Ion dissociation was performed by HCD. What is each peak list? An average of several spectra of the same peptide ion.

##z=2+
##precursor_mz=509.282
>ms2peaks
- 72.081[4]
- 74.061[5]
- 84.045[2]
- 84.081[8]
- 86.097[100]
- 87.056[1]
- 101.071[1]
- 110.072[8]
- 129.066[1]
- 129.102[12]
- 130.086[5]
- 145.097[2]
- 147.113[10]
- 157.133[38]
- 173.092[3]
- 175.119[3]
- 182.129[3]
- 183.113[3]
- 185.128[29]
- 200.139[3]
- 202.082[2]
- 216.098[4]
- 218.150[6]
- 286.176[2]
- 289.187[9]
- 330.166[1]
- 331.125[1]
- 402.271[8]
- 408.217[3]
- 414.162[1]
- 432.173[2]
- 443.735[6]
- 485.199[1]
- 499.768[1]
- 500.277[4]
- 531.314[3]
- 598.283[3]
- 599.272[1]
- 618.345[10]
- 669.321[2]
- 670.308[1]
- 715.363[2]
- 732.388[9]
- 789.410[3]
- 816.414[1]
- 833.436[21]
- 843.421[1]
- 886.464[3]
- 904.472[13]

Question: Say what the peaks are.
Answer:
147.11	y1
218.15	y2
289.19	y3
402.27	y4
531.31	y5
618.35	y6
732.39	y7
833.44	y8
904.47	y9
185.13	b2
286.18	b3
129.10	y1-H2O
130.09	y1-NH3
200.14	y2-H2O
715.36	y7-NH3
816.41	y8-NH3
408.22	y8-H2O^2
886.46	y9-H2O
443.74	y9-H2O^2
598.28	b6-H2O
599.27	b6-NH3
157.13	a2
500.28	p-H2O^2
145.10	int. AT-CO
173.09	int. AT
202.08	int. NS
216.10	int. TN
330.17	int. SEL
331.13	int. NSE
432.17	int. TNSE
74.06	T immonium
84.05	E-H2O immonium
84.08	K-NH3 immonium
86.10	L/I immonium
87.06	N immonium

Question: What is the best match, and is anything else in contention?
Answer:
  IATNSELAAK (confident)

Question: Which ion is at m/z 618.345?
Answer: mz=618.345; ion=y6; description=the last 6 residues (SELAAK), charge 1+

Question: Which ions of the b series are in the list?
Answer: b2 and b3.

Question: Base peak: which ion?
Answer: At m/z 86.097 the ion is L/I immonium, which denotes the immonium ion of leucine or isoleucine.